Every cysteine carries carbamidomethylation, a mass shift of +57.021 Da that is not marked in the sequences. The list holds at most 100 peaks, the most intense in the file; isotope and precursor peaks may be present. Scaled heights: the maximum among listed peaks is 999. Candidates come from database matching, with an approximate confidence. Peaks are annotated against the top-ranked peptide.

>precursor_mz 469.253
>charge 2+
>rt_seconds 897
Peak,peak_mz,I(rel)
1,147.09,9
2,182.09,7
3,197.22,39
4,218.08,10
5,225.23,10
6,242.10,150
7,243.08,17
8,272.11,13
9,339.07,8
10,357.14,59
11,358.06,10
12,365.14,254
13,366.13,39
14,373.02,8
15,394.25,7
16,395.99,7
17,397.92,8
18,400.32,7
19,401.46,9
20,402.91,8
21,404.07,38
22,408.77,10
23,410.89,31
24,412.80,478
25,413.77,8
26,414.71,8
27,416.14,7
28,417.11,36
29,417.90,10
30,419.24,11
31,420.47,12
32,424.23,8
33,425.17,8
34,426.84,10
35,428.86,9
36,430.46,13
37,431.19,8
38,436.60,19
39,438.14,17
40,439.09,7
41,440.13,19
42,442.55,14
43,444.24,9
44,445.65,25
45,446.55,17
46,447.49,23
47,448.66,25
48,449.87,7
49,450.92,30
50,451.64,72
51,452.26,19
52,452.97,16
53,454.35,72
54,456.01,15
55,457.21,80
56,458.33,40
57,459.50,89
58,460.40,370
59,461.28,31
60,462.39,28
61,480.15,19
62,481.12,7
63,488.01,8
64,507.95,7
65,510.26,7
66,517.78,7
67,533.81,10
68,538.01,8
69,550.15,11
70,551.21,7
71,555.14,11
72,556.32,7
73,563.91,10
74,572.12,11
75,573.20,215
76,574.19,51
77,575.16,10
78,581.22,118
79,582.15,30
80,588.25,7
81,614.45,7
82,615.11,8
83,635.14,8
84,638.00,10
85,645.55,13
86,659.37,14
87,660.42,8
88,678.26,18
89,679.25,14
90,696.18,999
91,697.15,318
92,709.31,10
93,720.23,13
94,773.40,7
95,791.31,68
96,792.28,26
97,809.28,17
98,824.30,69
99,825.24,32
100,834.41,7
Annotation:
- 365.14: y3
- 581.22: y5
- 696.18: y6
- 824.30: y7
- 412.80: y7++
- 242.10: b2
- 357.14: b3
- 573.20: b5
- 791.31: b7
- 460.40: p-H2O++
- 358.06: b3 iso1
- 366.13: y3 iso1
- 574.19: b5 iso1
- 582.15: y5 iso1
- 697.15: y6 iso1
- 792.28: b7 iso1
- 825.24: y7 iso1
Potential peptides:
* IKDTDFAK | 99%
PTMs: none

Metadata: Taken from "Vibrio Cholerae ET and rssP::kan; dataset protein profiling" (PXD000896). The sample derives from Vibrio cholerae. The digesting enzyme was trypsin. The instrument in this experiment was LTQ Orbitrap Velos. Fragments were measured at unit resolution, so match them within 0.5 m/z.